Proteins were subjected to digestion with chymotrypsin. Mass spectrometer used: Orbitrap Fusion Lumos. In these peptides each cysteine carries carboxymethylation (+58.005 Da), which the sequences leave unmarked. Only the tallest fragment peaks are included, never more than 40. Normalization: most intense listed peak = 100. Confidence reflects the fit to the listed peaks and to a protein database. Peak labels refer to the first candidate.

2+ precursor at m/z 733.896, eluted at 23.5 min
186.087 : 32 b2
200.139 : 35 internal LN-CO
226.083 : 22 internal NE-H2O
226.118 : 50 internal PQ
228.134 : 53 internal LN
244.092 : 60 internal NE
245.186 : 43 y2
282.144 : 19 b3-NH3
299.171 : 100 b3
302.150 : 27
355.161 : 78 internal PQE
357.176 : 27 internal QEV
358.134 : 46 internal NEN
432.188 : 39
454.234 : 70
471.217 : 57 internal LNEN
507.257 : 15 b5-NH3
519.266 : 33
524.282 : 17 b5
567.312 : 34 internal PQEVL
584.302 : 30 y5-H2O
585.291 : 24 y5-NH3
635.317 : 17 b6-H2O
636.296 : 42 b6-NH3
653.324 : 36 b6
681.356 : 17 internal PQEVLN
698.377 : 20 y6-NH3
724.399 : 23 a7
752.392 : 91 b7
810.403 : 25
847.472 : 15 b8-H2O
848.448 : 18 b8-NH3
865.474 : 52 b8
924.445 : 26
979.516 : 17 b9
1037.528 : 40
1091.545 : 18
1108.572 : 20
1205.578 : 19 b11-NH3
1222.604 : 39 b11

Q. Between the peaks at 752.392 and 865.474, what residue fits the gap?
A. The distance between the peaks is 113.082, which fits the residue mass of leucine or isoleucine (L/I), 113.084.

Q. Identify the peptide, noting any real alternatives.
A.
1. QGLPQEVLNENLL: 0.99

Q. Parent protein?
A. Alpha-S1-casein (CSN1S1, P02662, Bos taurus), residues 24 to 36.

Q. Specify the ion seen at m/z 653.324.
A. mz=653.324; ion=b6; description=the first 6 residues (QGLPQE), charge 1+

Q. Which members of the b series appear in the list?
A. b2, b3, b5, b6, b7, b8, b9 and b11.

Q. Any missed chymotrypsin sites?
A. 2; cleavage was missed after L8 and L12.